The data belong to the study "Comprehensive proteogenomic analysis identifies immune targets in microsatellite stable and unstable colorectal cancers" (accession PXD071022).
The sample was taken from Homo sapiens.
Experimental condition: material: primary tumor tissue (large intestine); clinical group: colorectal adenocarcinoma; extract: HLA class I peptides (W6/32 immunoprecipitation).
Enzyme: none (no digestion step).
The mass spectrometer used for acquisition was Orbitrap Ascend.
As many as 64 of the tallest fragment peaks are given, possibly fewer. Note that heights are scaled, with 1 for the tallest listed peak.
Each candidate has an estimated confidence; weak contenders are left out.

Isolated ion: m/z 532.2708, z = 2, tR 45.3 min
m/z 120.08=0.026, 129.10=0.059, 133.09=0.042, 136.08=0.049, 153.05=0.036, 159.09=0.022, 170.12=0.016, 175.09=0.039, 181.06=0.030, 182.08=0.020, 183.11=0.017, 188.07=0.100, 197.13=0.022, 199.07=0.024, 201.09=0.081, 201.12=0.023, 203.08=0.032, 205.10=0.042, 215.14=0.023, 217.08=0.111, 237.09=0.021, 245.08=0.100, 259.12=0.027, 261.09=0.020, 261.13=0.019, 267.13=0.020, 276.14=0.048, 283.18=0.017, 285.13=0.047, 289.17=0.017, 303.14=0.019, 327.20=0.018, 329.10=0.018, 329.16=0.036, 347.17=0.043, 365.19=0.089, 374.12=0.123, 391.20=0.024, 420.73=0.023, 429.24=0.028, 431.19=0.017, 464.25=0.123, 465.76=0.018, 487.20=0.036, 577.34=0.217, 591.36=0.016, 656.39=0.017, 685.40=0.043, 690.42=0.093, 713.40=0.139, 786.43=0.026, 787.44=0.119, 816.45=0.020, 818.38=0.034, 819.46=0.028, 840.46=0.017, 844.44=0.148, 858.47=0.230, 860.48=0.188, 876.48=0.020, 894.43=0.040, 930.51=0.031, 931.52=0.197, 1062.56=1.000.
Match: DEEIIVKAM(ox)
Probability correct: 99%
Could also be: none
Mods: oxidation on M9
Chemical formula: C45H78N10O17S
Explained intensity: 22%
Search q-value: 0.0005
Assignments: [(577.34, "y5"), (464.25, "y4"), (374.12, "b3"), (217.08, "a2"), (245.08, "b2"), (690.42, "y6"), (365.19, "y3"), (487.20, "b4"), (819.46, "y7"), (237.09, "y2"), (289.17, "y5²⁺")]